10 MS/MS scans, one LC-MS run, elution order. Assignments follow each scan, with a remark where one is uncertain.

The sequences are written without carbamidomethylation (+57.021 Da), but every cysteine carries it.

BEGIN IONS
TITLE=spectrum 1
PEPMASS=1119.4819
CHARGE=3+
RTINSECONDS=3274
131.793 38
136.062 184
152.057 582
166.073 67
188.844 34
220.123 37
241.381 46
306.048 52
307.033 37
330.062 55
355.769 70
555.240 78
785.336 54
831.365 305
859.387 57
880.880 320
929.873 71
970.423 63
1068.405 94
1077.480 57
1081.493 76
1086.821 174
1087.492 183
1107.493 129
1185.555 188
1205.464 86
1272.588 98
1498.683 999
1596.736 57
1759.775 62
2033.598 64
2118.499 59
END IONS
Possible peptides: {"RSS(ph)EEVDGQHPAQEEVPESPQTSGPEAENR": "possible", "RS(ph)SEEVDGQHPAQEEVPESPQTSGPEAENR": "possible"}
Localization is not certain.
Fragment ions for the first candidate:
555.240 internal PAQEE
831.365 b15-98(2+)
859.387 y8
970.423 b9-98
1068.405 b9
1086.821 prec-98(3+)
1107.493 b10-98
1185.555 y11
1205.464 b10
1272.588 y12
1498.683 y14

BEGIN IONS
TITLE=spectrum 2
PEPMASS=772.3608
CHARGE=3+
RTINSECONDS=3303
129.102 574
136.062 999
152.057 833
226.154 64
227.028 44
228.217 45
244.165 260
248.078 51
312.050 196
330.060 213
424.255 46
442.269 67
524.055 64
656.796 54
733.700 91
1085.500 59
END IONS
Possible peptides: {"KFSGFSAKPNNSGEAPSS(ph)PTPK": "unlikely", "KFSGFSAKPNNSGEAPS(ph)SPTPK": "unlikely", "KFSGFSAKPNNSGEAPSSPT(ph)PK": "unlikely"}
Localization is not certain.
Fragment ions for the first candidate:
129.102 y1-18
226.154 y2-18
244.165 y2
424.255 y4-18
442.269 y4
1085.500 y21-17(2+)

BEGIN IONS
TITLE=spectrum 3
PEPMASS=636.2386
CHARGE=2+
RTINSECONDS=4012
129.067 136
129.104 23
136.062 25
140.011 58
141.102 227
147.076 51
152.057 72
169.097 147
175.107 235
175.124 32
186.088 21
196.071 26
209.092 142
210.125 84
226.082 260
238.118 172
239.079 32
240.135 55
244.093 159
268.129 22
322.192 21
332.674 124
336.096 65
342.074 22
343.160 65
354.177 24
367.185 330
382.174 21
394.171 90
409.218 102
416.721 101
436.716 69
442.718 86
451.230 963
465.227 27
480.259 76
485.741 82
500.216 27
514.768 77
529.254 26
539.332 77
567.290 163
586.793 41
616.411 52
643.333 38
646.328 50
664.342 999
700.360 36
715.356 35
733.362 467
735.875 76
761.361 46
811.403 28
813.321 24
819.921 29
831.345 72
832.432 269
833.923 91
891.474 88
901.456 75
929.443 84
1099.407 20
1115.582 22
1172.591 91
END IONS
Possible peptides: {"SS(ph)SVS(ph)PSASFR": "possible", "S(ph)SSVS(ph)PSASFR": "unlikely", "SSS(ph)VS(ph)PSASFR": "unlikely"}
Localization is not certain.
Fragment ions for the first candidate:
244.093 b3-98
322.192 y2
332.674 y6(2+)
342.074 b3
343.160 b4-98
367.185 y7-98(2+)
409.218 y3
416.721 y8-98(2+)
480.259 y4
500.216 y9-18(2+)
567.290 y5
646.328 y6-18
664.342 y6
733.362 y7-98
813.321 y7-18
831.345 y7
832.432 y8-98

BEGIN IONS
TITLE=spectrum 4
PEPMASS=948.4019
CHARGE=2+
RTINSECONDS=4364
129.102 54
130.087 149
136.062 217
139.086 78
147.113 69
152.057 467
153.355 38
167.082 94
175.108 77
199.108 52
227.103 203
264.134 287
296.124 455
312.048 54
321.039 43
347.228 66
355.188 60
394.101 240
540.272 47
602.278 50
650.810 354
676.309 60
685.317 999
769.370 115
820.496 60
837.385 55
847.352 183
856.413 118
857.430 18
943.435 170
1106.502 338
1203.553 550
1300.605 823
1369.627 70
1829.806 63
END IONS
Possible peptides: {"TTPES(ph)PPYSSGSYDSIK": "confident"}
Fragment ions:
129.102 y1-18
130.087 y1-17
147.113 y1
175.108 a2
199.108 internal TP
227.103 internal PE
347.228 y3
394.101 internal PES(ph)
602.278 y11(2+)
650.810 y12(2+)
685.317 y13-98(2+)
769.370 y7
847.352 y15(2+)
856.413 y8
943.435 y9
1106.502 y10
1203.553 y11
1300.605 y12
1369.627 y13-98

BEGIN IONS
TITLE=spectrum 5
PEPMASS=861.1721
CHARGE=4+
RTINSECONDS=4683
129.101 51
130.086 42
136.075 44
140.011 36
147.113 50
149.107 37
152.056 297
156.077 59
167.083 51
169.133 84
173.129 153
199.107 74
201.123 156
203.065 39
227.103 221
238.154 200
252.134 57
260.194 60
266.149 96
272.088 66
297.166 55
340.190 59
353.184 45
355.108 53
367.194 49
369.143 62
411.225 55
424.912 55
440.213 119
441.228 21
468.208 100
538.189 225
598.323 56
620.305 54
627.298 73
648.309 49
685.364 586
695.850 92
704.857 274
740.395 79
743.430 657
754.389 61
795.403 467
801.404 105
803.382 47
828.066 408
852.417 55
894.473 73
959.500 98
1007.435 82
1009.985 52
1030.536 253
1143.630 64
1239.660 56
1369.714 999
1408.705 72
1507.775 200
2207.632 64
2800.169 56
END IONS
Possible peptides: {"SDS(ph)PVPTAPTSGGPKPSTASAVPELATDPELEKK": "likely", "S(ph)DSPVPTAPTSGGPKPSTASAVPELATDPELEKK": "unlikely"}
Localization is not certain.
Fragment ions for the first candidate:
129.101 y1-18
130.086 y1-17
147.113 y1
203.065 b2
272.088 b3-98
367.194 internal PTAP
369.143 b4-98
411.225 internal PELA
468.208 b5-98
627.298 internal PELATD
685.364 y12(2+)
743.430 y6
959.500 y8
1030.536 y9
1143.630 y10
1369.714 y12

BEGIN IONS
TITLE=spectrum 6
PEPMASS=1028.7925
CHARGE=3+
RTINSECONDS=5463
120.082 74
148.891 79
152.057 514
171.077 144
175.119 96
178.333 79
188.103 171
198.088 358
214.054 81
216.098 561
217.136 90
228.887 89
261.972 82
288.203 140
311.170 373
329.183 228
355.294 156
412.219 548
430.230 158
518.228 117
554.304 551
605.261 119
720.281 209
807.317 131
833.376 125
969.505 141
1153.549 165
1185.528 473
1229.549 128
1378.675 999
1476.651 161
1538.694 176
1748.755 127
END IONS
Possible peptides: {"NTITVSPFSGESDICPQDS(ph)STNIHELR": "likely", "NTITVSPFSGESDICPQDSS(ph)TNIHELR": "unlikely"}
Localization is not certain.
Fragment ions for the first candidate:
120.082 imm F
175.119 y1
188.103 a2
198.088 b2-18
216.098 b2
288.203 y2
311.170 b3-18
329.183 b3
412.219 b4-18
430.230 b4
554.304 y4
605.261 internal PFSGES
969.505 y8
1153.549 y10-98
1229.549 y22-98(2+)
1378.675 y12-98
1476.651 y12
1538.694 y13-98

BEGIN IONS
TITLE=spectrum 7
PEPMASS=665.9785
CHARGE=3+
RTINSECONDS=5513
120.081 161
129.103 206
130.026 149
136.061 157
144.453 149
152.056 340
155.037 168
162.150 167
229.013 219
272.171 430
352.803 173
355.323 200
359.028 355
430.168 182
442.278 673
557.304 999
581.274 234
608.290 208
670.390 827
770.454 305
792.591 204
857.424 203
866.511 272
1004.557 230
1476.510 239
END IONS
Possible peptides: {"AGMSSNQSISS(ph)PVLDAVPR": "possible", "AGMSSNQSIS(ph)SPVLDAVPR": "unlikely", "AGMSSNQS(ph)ISSPVLDAVPR": "unlikely", "AGMS(ph)SNQSISSPVLDAVPR": "unlikely"}
Localization is not certain.
Fragment ions for the first candidate:
272.171 y2
442.278 y4
557.304 y5
670.390 y6
866.511 y8

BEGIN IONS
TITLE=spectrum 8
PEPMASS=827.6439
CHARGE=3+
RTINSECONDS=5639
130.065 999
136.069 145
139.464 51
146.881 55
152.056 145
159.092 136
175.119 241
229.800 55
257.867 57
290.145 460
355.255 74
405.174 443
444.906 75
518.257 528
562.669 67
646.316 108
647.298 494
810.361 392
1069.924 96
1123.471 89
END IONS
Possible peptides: {"KNTFTAWS(ph)DEES(ph)DYEIDDR": "possible", "KNTFT(ph)AWSDEES(ph)DYEIDDR": "unlikely", "KNT(ph)FTAWSDEES(ph)DYEIDDR": "unlikely", "KNTFT(ph)AWS(ph)DEESDYEIDDR": "unlikely"}
Localization is not certain.
Fragment ions for the first candidate:
159.092 imm W
175.119 y1
290.145 y2
405.174 y3
518.257 y4
646.316 b6-17
647.298 y5
810.361 y6

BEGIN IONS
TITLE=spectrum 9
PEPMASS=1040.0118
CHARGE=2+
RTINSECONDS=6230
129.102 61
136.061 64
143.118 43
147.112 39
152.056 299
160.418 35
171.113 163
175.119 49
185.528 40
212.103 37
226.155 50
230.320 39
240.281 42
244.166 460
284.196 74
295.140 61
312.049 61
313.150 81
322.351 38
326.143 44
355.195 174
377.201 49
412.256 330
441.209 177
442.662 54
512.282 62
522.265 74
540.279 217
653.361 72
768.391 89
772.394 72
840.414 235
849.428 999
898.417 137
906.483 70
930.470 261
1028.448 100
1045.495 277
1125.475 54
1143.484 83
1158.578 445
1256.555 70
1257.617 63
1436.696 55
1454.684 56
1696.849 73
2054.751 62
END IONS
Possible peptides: {"GLLPGGTQVLDGTSGFS(ph)PAPK": "likely", "GLLPGGTQVLDGTS(ph)GFSPAPK": "unlikely"}
Localization is not certain.
Fragment ions for the first candidate:
129.102 y1-18
143.118 a2
147.112 y1
171.113 b2
212.103 internal PGG
226.155 y2-18
244.166 y2
284.196 b3
313.150 internal PGGT
412.256 y4
441.209 internal PGGTQ
540.279 internal PGGTQV
772.394 y8-98
849.428 y18-98(2+)
898.417 y18(2+)
930.470 y10-98
1028.448 y10
1045.495 y11-98
1125.475 y11-18
1143.484 y11
1158.578 y12-98
1256.555 y12

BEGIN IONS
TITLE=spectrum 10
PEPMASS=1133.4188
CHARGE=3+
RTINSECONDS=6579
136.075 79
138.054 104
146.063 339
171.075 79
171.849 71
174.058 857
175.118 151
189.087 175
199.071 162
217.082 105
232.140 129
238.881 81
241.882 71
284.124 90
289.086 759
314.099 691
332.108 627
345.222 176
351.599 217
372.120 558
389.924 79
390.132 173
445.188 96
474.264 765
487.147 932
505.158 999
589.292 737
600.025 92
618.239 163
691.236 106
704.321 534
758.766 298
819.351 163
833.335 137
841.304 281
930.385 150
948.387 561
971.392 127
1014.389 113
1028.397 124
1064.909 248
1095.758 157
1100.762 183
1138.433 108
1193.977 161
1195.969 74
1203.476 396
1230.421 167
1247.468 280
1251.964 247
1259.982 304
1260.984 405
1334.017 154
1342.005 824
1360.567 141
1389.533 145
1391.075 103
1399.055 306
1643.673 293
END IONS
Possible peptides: {"MDT(ph)DLYDEFGNYIGPELDS(ph)DEDDDELGR": "possible", "MDTDLY(ph)DEFGNYIGPELDS(ph)DEDDDELGR": "unlikely", "MDTDLYDEFGNY(ph)IGPELDS(ph)DEDDDELGR": "unlikely"}
Localization is not certain.
Fragment ions for the first candidate:
136.075 imm Y
175.118 y1
232.140 y2
284.124 internal GPE
345.222 y3
474.264 y4
589.292 y5
704.321 y6
819.351 y7
930.385 y8-18
948.387 y8
1100.762 prec-98(3+)
1230.421 y10
1247.468 y11-98
1360.567 y12-98
1643.673 y15-98

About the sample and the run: The sample originates from Homo sapiens. The study asks how bone marrow adipocytes change the signalling of acute lymphoblastic leukaemia cells. Nalm-6 cells were co-cultured with 3T3-L1 adipocytes or pre-adipocytes for 24 or 72 h, then profiled by label-free phosphoproteomics. There were two biological replicates per condition, each injected twice. Experimental condition: strain: Nalm-6; material: leukaemia cells isolated from co-culture; health: acute lymphoblastic leukaemia; medium: RPMI 1640 with 10% FBS; extract: phosphopeptides (TiO2 enrichment). The proteins underwent trypsin digestion. Acquisition instrument: Q Exactive.